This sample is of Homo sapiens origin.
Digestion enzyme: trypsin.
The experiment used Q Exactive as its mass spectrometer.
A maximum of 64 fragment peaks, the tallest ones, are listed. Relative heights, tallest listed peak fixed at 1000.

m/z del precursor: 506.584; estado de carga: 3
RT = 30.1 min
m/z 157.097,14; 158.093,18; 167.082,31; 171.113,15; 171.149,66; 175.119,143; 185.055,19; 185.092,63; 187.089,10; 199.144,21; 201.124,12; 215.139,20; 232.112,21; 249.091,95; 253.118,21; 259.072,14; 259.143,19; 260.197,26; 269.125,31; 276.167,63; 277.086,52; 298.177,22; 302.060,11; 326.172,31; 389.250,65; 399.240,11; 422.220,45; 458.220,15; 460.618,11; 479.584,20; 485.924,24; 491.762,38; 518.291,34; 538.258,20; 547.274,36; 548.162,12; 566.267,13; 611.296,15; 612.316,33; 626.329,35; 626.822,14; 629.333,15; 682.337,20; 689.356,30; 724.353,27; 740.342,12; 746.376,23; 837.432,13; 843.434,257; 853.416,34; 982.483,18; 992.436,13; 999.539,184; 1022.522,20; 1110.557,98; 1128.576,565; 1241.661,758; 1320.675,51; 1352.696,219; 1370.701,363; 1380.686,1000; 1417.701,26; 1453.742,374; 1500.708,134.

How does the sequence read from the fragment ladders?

Neutral mass 1516.730 Da (precursor m/z 506.584, 3+).

y-ion ladder, read starting at the C-terminus, from H2O plus a proton (19.018):
y1 175.119: +156.101 = R
y2 276.167: +101.048 = T
y3 389.250: +113.083 = L/I
y4 518.291: +129.041 = E
y6 689.356: +171.065 = a gap consistent with G + N
y7 746.376: +57.020 = G
y8 843.434: +97.058 = P
y9 999.539: +156.105 = R
y10 1128.576: +129.037 = E
y11 1241.661: +113.085 = L/I
y12 1370.701: +129.040 = E
Difference between MH+ and the last y ion: 147.04 = M(+15.99)

Result: M(ox)ELERPG<171.065>ELTR, incomplete where a mass is shown. I and L are not distinguished.

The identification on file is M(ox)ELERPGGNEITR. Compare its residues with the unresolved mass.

GN accounts for the 171.065 gap (calc. 171.064).
Calculated mass 1516.730 Da; observed 1516.730 Da.

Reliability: almost certain
Fragment assignments: {"y1-NH3": 158.09, "y1": 175.12, "internal IT": 215.14, "a2": 249.09, "b2-H2O": 259.07, "y2-NH3": 259.14, "y2": 276.17, "b2": 277.09, "b3-CH4SO": 326.17, "y3": 389.25, "y8^2": 422.22, "y9-NH3^2": 491.76, "y4": 518.29, "y6": 689.36, "y7": 746.38, "y8": 843.43, "y9": 999.54, "y10-H2O": 1110.56, "y10": 1128.58, "y11": 1241.66, "y12-H2O": 1352.70, "y12": 1370.70}